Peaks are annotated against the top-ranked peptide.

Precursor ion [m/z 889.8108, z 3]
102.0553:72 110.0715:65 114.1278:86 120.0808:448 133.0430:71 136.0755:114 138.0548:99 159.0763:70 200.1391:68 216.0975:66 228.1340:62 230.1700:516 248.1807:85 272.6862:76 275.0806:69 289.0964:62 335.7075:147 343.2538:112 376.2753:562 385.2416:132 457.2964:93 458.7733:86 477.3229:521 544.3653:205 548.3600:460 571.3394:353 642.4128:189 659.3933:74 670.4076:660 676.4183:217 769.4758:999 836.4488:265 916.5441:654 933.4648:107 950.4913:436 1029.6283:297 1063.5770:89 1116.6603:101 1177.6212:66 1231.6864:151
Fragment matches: F immonium = 120.0808 | C(cam) immonium = 133.0430 | internal TG = 159.0763 | internal NI-CO = 200.1391 | internal TN = 216.0975 | internal NI = 228.1340 | intact tag = 230.1700 | internal NC(+57.02) = 275.0806 | internal C(+57.02)Q = 289.0964 | b1 = 343.2538 | y1 = 376.2753 | b2 = 457.2964 | y2 = 477.3229 | y3 = 548.3600 | b3 = 571.3394 | a4 = 642.4128 | y4-NH3 = 659.3933 | b4 = 670.4076 | y4 = 676.4183 | b5 = 769.4758 | y5 = 836.4488 | b6 = 916.5441 | y6-NH3 = 933.4648 | y6 = 950.4913 | b7 = 1029.6283 | y7 = 1063.5770 | b8 = 1116.6603 | y8 = 1177.6212 | b9 = 1231.6864
Peptide: (+229.16)-LNNVVFLSDTGTNINC(+57.02)QATK(+229.16), 0.99
Mods: a TMT 6/10/11-plex tag on the N-terminus, carbamidomethylation on C16 and a TMT 6/10/11-plex tag on K20
Elemental formula: C109[13C]8H193N29[15N]2O37S
Monoisotopic mass: 2666.4103 Da
Mass error: +0.1 ppm
From protein: Oncostatin-M-specific receptor subunit beta (Osmr, O70458)
Position in protein: 199-218
Organism: Mus musculus
Residues whose order the peaks leave open: T10-T12

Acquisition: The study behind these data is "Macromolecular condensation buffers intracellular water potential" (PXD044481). Sample: Mus musculus. The sample: material: primary lung fibroblasts; tmt channels: control, hypoosmotic, hyperosmotic, low temperature, high temperature (duplicates) mixed in one run. Digest: trypsin. These are HCD spectra acquired on Q Exactive.